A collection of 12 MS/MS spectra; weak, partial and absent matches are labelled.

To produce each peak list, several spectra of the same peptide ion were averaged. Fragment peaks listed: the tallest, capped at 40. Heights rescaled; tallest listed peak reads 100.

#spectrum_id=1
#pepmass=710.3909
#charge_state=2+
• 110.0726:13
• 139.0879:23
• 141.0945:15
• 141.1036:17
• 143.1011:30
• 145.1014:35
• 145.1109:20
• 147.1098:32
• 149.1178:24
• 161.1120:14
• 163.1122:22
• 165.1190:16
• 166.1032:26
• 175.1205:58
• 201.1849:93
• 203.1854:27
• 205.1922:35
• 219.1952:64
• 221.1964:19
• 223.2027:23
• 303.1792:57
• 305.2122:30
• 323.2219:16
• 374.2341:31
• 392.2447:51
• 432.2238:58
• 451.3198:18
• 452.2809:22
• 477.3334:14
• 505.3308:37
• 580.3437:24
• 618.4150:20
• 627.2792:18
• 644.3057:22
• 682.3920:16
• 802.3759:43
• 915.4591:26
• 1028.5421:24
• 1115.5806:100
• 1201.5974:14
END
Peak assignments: y1 175.12, y2 303.18, tag ion 305.21, b1 392.24, y3 432.22, a2 477.33, b2 505.33, b3 618.42, y5-NH3 627.28, y5 644.31, y7 802.38, y8 915.46, y9 1028.54
Proposed peptide: [iTRAQ8plex]-SLIGTPDEQR
Match confidence: very high, 99%
PTMs: an iTRAQ 8-plex tag on the N-terminus

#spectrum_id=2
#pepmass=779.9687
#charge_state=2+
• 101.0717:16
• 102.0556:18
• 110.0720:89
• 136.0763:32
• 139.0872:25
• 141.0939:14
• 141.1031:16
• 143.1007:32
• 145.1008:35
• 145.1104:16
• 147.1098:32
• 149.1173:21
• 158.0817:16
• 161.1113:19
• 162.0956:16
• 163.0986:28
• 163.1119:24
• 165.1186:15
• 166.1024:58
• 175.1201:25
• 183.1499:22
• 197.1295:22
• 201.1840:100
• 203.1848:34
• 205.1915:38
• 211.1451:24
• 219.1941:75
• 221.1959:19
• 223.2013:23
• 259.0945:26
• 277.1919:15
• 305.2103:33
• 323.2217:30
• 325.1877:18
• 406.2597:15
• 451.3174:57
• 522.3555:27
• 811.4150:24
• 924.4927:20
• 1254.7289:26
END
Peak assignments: imm(E) 102.06, tag ion 305.21, b1 406.26, y1 451.32, y2 522.36, b4 811.42, b5 924.49
Proposed peptide: [iTRAQ8plex]-TFEELLAK[iTRAQ8plex]
Match confidence: high, 90%
PTMs: an iTRAQ 8-plex tag on the N-terminus and an iTRAQ 8-plex tag on K8

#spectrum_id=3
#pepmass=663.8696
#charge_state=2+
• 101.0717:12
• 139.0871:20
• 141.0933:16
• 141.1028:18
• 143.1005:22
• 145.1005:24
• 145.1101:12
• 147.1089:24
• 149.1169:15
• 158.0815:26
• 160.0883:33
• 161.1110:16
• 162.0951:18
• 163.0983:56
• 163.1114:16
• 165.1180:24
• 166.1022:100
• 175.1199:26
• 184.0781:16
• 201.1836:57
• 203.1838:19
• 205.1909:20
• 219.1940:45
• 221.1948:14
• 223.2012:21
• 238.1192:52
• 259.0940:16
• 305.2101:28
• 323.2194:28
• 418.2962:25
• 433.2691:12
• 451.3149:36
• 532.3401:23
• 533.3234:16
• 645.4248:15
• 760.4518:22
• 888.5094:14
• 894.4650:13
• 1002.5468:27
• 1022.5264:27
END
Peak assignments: imm(Q) 101.07, y1 175.12, tag ion 305.21, b1 433.27, y7 894.47
Proposed peptide: [iTRAQ8plex]-QYVQELSR
Match confidence: high, 90%
PTMs: an iTRAQ 8-plex tag on the N-terminus

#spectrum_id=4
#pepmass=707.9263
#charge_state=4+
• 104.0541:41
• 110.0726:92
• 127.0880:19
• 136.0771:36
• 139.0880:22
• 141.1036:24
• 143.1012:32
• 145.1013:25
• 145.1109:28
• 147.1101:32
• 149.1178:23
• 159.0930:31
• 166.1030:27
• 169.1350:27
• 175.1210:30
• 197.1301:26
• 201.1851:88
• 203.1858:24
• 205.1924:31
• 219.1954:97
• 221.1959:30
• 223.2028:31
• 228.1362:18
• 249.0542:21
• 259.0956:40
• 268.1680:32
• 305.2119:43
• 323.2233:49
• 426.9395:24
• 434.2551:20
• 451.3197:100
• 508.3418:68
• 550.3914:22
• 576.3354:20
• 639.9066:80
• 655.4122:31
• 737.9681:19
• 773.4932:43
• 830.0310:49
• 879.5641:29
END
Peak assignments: imm(M) 104.05, PVA internal 268.17, tag ion 305.21, y1 451.32, y2 508.34, b6++ 639.91, y3 655.41, b8++ 737.97, b9++ 773.49, b10++ 830.03, b11++ 879.56
Proposed peptide: [iTRAQ8plex]-TVINNK[iTRAQ8plex]PVALVVMDAFGK[iTRAQ8plex]
Match confidence: high, 90%
PTMs: an iTRAQ 8-plex tag on the N-terminus, an iTRAQ 8-plex tag on K6 and an iTRAQ 8-plex tag on K18

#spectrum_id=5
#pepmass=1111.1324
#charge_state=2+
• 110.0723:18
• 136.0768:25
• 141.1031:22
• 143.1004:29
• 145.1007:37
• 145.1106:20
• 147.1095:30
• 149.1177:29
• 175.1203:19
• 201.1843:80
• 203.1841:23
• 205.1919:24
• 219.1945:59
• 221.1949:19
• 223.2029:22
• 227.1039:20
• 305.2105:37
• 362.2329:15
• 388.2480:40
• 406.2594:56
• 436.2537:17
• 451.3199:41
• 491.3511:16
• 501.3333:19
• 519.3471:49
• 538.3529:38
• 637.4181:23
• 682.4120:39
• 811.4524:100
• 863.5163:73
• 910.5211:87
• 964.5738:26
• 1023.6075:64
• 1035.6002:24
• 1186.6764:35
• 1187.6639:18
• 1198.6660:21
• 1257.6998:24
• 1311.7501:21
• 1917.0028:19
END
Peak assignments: imm(Y) 136.08, PE internal 227.10, tag ion 305.21, b1 406.26, y1 451.32, a2 491.35, b2-H2O 501.33, b2 519.35, y2 538.35, y3 637.42, b3 682.41, b4 811.45, y5 863.52, b5 910.52, y6 964.57, b6 1023.61, y7 1035.60, b7 1186.68, b7 iso1 1187.66, y8 1198.67, b8 1257.70, y9 1311.75
Proposed peptide: [iTRAQ8plex]-TLYEVLYATPEVSK[iTRAQ8plex]
Match confidence: very high, 99%
PTMs: an iTRAQ 8-plex tag on the N-terminus and an iTRAQ 8-plex tag on K14

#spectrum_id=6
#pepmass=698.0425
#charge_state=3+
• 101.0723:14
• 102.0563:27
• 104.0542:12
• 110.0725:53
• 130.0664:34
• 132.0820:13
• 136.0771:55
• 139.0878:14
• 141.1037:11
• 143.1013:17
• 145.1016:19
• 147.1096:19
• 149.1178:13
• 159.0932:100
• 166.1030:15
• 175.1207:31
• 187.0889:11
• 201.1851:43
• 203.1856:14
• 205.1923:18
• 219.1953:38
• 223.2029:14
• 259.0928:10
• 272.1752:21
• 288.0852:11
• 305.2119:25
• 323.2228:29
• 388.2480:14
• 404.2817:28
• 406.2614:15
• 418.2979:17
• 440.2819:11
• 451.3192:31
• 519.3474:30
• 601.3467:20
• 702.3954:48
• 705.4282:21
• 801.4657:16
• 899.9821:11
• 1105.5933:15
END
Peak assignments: imm(Q) 101.07, imm(W) 159.09, y1 175.12, N[Deamidated]GD internal 288.09, tag ion 305.21, b1 406.26, b2 519.35, y6 601.35, y7 702.40, b3 705.43, y8 801.47, b7 1105.59
Proposed peptide: [iTRAQ8plex]-TLWIN[Deamidated]GDWVTGQGALR
Match confidence: very high, 99%
PTMs: an iTRAQ 8-plex tag on the N-terminus and deamidation on N5

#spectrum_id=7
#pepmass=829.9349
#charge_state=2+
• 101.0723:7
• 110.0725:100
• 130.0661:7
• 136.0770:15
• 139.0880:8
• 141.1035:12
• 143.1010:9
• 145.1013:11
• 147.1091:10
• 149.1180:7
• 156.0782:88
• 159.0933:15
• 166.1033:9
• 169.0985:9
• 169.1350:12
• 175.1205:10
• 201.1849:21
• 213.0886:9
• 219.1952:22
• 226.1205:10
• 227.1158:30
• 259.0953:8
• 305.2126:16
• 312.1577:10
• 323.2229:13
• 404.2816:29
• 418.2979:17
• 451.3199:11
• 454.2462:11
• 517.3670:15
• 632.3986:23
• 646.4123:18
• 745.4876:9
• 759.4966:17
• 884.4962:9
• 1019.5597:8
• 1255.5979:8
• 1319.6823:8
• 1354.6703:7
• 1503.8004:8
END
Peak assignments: imm(H) 110.07, y1 156.08, imm(W) 159.09, y2 227.12, tag ion 305.21, b1 404.28, y5 454.25, b2 517.37, b3 632.40, b4 745.49, b7 1019.56, y12 1255.60, b10 1319.68, b12 1503.80
Proposed peptide: [iTRAQ8plex]-VLDIGC[Carbamidomethyl]GWGGLAH
Match confidence: very high, 99%
PTMs: an iTRAQ 8-plex tag on the N-terminus and carbamidomethylation on C6

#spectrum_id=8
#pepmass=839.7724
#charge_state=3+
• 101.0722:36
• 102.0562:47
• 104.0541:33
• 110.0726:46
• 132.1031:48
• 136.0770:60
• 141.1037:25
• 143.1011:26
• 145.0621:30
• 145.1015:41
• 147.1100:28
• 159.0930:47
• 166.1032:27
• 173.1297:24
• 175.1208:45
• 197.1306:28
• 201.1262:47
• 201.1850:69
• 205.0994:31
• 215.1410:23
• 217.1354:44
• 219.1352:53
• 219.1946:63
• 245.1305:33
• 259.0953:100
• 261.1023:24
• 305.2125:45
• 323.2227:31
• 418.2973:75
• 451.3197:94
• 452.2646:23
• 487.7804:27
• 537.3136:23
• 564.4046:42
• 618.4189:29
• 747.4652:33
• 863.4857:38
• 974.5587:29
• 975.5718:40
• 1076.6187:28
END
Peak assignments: imm(E) 102.06, y1 132.10, y2-H2O 201.13, y2 219.14, tag ion 305.21, b1 418.30, b3 618.42, b4 747.47, b6 975.57, b7 1076.62
Proposed peptide: [iTRAQ8plex]-LTVEDLTGGNFTITN[Deamidated]GGVFGSL
Match confidence: moderate, 80%
Other candidates: [iTRAQ8plex]-LTVEDLTGGN[Deamidated]FTITNGGVFGSL - very low, 10%
These differ only in where the modification sits.

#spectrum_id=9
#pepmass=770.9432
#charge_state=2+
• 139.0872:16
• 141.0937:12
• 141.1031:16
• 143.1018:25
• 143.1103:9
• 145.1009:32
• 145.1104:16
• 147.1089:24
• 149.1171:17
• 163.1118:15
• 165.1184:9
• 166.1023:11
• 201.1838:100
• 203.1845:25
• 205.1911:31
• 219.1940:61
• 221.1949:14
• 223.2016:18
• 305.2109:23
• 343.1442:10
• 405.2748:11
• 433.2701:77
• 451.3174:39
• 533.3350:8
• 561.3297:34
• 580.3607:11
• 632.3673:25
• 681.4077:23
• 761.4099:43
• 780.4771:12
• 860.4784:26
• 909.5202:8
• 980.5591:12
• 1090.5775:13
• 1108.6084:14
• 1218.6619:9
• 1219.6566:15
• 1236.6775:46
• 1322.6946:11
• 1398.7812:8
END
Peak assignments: tag ion 305.21, a1 405.27, b1 433.27, y1 451.32, a2 533.34, b2 561.33, y2 580.36, b3 632.37, y3 681.41, b4 761.41, y4 780.48, b5 860.48, y5 909.52, y6 980.56, b7 1090.58, y7 1108.61
Proposed peptide: [iTRAQ8plex]-QQAEVTEK[iTRAQ8plex]
Match confidence: very high, 99%
PTMs: an iTRAQ 8-plex tag on the N-terminus and an iTRAQ 8-plex tag on K8

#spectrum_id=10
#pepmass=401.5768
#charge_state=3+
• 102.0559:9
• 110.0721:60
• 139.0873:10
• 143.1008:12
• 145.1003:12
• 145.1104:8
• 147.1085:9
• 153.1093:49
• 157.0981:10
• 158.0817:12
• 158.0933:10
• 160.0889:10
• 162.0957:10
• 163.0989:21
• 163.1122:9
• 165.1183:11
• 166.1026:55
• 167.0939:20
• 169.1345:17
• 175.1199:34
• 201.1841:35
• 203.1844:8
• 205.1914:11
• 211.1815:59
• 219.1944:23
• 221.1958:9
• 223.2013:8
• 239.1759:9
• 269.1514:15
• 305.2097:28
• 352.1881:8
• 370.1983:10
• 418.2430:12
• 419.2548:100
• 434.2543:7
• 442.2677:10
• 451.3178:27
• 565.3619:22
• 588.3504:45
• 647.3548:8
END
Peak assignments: y1-NH3 158.09, y1 175.12, tag ion 305.21, y4 418.24, b1 419.25, y6 588.35
Proposed peptide: [iTRAQ8plex]-NPVGLSGVR
Match confidence: very high, 99%
PTMs: an iTRAQ 8-plex tag on the N-terminus

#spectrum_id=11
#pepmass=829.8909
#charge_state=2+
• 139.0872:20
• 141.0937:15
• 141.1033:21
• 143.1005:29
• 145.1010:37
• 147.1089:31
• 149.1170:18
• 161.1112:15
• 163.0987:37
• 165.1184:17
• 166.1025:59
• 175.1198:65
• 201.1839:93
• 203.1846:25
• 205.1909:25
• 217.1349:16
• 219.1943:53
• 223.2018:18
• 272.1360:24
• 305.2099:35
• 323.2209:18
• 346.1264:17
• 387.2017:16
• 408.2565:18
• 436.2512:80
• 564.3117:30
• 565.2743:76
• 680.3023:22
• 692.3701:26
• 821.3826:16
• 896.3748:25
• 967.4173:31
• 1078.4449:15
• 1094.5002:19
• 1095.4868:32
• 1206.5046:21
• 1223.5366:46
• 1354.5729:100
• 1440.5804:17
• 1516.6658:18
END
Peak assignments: y1 175.12, y2-NH3 272.14, tag ion 305.21, a1 408.26, b1 436.25, b2 564.31, y4 565.27, y5 680.30, b3 692.37, precursor-NH3++ 821.38, y7 896.37, y8 967.42, y9-NH3 1078.44, b7 1094.50, y9 1095.49, b8-NH3 1206.50, b8 1223.54
Proposed peptide: [iTRAQ8plex]-MQQASEDEFNR
Match confidence: very high, 99%
PTMs: an iTRAQ 8-plex tag on the N-terminus

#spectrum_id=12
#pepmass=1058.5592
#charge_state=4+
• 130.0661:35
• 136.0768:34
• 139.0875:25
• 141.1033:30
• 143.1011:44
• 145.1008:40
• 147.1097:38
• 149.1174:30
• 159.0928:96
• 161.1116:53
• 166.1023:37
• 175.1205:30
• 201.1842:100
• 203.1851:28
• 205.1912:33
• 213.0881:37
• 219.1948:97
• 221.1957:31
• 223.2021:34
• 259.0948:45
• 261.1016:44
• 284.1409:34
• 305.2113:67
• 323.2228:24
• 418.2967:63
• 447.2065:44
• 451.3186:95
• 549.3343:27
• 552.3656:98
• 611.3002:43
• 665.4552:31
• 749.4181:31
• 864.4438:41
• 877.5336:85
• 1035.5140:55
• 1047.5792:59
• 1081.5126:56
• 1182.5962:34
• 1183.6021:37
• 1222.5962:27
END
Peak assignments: imm(Y) 136.08, imm(W) 159.09, PD internal 213.09, PW internal 284.14, tag ion 305.21, b1 418.30, PWY internal 447.21, y1 451.32, b2 549.33, y2 552.37, y3 665.46, b4 749.42, b5 864.44, y5 877.53, b7 1035.51, b13++ 1047.58
Proposed peptide: [iTRAQ8plex]-LMAEN[Deamidated]GNWLVEVK[iTRAQ8plex]PWYVVGNTDDNPDITK[iTRAQ8plex]
Match confidence: high, 90%
PTMs: an iTRAQ 8-plex tag on the N-terminus, deamidation on N5, an iTRAQ 8-plex tag on K13 and an iTRAQ 8-plex tag on K29

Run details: Sample origin: Escherichia coli. Fragmentation mode: HCD.